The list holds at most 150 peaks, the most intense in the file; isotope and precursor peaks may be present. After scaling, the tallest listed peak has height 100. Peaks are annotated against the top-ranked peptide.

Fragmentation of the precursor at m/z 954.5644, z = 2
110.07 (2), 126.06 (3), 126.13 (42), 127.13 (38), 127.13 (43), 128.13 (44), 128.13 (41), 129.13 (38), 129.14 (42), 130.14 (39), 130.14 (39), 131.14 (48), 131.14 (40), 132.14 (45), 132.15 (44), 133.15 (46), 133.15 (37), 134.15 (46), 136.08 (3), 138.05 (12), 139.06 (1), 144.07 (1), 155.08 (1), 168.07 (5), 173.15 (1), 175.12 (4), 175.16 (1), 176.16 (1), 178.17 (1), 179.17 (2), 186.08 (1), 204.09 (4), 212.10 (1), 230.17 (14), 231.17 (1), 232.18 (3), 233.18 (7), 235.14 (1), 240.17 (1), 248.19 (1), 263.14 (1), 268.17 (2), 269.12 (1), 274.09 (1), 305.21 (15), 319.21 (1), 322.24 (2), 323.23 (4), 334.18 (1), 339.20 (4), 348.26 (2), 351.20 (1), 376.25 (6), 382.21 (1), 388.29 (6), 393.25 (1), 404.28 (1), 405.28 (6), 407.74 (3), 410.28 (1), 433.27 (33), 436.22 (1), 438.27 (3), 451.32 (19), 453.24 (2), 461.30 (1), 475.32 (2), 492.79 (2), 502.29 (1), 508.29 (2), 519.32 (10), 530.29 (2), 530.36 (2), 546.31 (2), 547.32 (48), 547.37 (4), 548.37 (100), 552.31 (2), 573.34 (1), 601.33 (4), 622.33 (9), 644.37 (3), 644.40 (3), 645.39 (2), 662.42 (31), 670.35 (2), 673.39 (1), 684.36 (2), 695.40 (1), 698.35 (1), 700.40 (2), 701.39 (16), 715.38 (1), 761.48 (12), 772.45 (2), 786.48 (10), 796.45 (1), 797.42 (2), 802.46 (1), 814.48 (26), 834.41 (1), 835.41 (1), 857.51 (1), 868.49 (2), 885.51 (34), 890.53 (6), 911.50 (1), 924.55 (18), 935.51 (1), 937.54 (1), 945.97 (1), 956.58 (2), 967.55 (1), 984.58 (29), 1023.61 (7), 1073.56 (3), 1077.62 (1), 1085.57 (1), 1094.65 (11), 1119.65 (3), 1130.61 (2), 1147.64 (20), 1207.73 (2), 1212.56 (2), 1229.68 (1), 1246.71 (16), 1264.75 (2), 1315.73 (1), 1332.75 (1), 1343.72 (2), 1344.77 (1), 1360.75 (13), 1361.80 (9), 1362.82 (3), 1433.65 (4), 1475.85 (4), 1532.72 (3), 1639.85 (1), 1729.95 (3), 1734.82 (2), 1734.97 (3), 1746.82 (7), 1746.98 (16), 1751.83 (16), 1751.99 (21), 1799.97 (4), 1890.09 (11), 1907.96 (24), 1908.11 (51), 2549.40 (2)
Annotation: y1 at 451.32; y2 at 548.37; y3 at 662.42; y4 at 761.48; y5 at 924.55; y6 at 1023.61; y7 at 1094.65; y8 at 1207.73; y9 at 1264.75; y10 at 1361.80; y11 at 1475.85; b1 at 433.27; b2 at 547.32; b3 at 644.37; b4 at 701.39; b5 at 814.48; b6 at 885.51; b7 at 984.58; b8 at 1147.64; b9 at 1246.71; b10 at 1360.75; y2-H2O at 530.36; y3-H2O at 644.40; y3-NH3 at 645.39; y7-NH3 at 1077.62; y10-NH3 at 1344.77; b2-NH3 at 530.29; b4-NH3 at 684.36; b6-NH3 at 868.49; b7-NH3 at 967.55; b8-NH3 at 1130.61; b9-NH3 at 1229.68; b10-NH3 at 1343.72; a1 at 405.28; a2 at 519.32; a5 at 786.48; a6 at 857.51; a7 at 956.58; a8 at 1119.65; a10 at 1332.75; parent at 1908.11; internal PG at 155.08; internal NP at 212.10; internal VY-CO at 235.14; internal VY at 263.14; internal PGI at 268.17; internal NPG at 269.12; internal AVY at 334.18; internal PGIA at 339.20; internal NPGI at 382.21; internal PGIAV at 438.27; internal PGIAVY at 601.33; immonium Y at 136.08; tag ion at 305.21; tag reporter at 126.13; tag reporter at 127.13; tag reporter at 127.13; tag reporter at 128.13; tag reporter at 128.13; tag reporter at 129.13; tag reporter at 129.14; tag reporter at 130.14; tag reporter at 130.14; tag reporter at 131.14; tag reporter at 131.14; tag reporter at 132.14; tag reporter at 132.15; tag reporter at 133.15; tag reporter at 133.15; tag reporter at 134.15
Peptide: [TMTpro]-QNPGIAVYVNPK[TMTpro] - almost certain, 99%
Elemental formula: C75[13C]14H144N18[15N]4O23
Theoretical neutral mass: 1907.1126 Da
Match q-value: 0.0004
Protein's organism: Python bivittatus
Precursor neutral mass: 1907.114 Da
Order taken from the database: none

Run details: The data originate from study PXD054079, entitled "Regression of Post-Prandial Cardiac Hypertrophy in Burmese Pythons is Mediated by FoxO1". The sample was taken from Python bivittatus. The peptides result from digestion with trypsin. Data acquired on Q Exactive HF-X. The software merged each recognised isotope cluster into one peak at charge 1.